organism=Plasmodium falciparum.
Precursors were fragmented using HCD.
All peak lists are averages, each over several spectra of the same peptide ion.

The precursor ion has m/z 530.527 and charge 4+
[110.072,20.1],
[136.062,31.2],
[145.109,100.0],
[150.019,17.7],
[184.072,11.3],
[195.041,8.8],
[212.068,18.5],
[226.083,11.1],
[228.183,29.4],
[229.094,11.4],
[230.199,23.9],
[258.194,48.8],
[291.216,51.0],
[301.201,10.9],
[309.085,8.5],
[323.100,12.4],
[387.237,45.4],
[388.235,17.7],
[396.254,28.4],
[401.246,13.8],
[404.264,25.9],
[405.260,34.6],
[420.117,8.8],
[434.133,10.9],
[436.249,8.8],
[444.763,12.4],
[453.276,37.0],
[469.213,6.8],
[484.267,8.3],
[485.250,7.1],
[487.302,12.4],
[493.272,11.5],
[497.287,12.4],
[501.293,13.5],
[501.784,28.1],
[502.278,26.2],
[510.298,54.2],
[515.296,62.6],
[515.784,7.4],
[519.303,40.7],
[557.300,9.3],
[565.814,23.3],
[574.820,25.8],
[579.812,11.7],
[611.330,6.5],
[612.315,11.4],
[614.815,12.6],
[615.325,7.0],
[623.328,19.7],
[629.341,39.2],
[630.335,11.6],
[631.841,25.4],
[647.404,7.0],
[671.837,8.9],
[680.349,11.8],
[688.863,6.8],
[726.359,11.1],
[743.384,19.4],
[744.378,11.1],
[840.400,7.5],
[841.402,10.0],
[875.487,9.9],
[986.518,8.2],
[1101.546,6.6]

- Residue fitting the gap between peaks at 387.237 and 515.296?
  The residue matching the gap of 128.059 is glutamine (Q), residue mass 128.059.

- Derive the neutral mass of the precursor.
  2118.079 Da; that is (m/z − 1.00728) times 4.

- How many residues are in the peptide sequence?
  Residue count: 14.

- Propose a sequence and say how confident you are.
  (+144.10)-IEQNNNNENNK(+144.10)NNK(+144.10)
ID confidence: 0.99

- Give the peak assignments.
  y1	291.216
y2	405.260
y3	519.303
y4²⁺	396.254
y5²⁺	453.276
y6²⁺	510.298
y7²⁺	574.820
y8²⁺	631.841
y9²⁺	688.863
b1	258.194
b2	387.237
b3	515.296
b4	629.341
b5	743.384
y2-NH3	388.235
y3-H2O	501.293
y3-NH3	502.278
y5-NH3²⁺	444.763
y6-NH3²⁺	501.784
y7-H2O²⁺	565.814
y8-NH3²⁺	623.328
y9-NH3²⁺	680.349
b3-H2O	497.287
b4-H2O	611.330
b4-NH3	612.315
b5-NH3	726.359
b6-NH3	840.400
a1	230.199
a3	487.302
internal NN	229.094
internal ENNK(+144.10)	630.335
tag ion	145.109
b5 M+1	744.378

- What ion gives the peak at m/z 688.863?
  The ion y9²⁺ accounts for m/z 688.863: the last 9 residues (NNENNKNNK), charge 2+.